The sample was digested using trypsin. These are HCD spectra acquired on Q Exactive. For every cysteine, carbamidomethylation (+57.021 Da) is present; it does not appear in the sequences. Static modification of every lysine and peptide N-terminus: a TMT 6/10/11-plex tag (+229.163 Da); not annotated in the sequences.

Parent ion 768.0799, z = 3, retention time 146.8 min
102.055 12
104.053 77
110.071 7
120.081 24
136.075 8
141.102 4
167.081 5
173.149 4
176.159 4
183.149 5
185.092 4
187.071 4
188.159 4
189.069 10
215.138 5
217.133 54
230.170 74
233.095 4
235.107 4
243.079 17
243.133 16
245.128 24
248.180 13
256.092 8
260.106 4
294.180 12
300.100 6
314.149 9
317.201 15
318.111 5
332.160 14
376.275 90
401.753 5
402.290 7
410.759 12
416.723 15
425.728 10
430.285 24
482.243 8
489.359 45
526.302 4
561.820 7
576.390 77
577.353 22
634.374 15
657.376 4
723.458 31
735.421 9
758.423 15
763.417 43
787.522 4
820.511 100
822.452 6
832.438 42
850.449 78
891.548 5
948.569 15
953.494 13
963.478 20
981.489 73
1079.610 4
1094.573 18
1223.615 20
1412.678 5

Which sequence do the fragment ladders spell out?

With a charge of 3+, the precursor at m/z 768.0799 amounts to 2301.218 Da as a neutral molecule.

Starting from water plus a proton (19.018), the y series reads from the C-terminus:
y1 376.275: +357.257 = K(+229.16)
y2 489.359: +113.084 = L/I
y3 576.390: +87.031 = S
y4 723.458: +147.068 = F
y5 820.511: +97.053 = P
y6 891.548: +71.037 = A
y7 948.569: +57.021 = G
y8 1079.610: +131.041 = M
From the final y ion to the full peptide (MH+): 1222.62 = a stretch of undetermined residues

b ions: N-terminus first, starting mass one proton (1.007):
b1 317.201: +316.194 = S with the terminal +229.16
b2 430.285: +113.084 = L/I
b3 577.353: +147.068 = F
b4 634.374: +57.021 = G
b5 763.417: +129.043 = E
b6 850.449: +87.032 = S
b7 981.489: +131.040 = M
b8 1094.573: +113.084 = L/I
b9 1223.615: +129.042 = E

Peptide matched to the spectrum: SIFGESMIEMGAPFSLK, computed mass 2301.215 Da. The masses do not tell L from I, so that choice is not read from the ladders.

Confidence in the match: confident
Assigned peaks:
mz,ion
102.055,imm E
104.053,imm M
120.081,imm F
187.071,int GE
189.069,int MG
215.138,int IE-28
217.133,int PF-28
230.170,cleaved tag
235.107,int FS
243.133,int IE
245.128,int PF
260.106,int MGA
300.100,int EMG-18
314.149,int PFS-18
317.201,b1
318.111,int EMG
332.160,int PFS
376.275,y1
401.753,y5-18^2
402.290,a2
410.759,y5^2
430.285,b2
489.359,y2
576.390,y3
577.353,b3
634.374,b4
723.458,y4
735.421,a5
763.417,b5
820.511,y5
822.452,a6
832.438,b6-18
850.449,b6
891.548,y6
948.569,y7
953.494,a7
963.478,b7-18
981.489,b7
1079.610,y8
1094.573,b8
1223.615,b9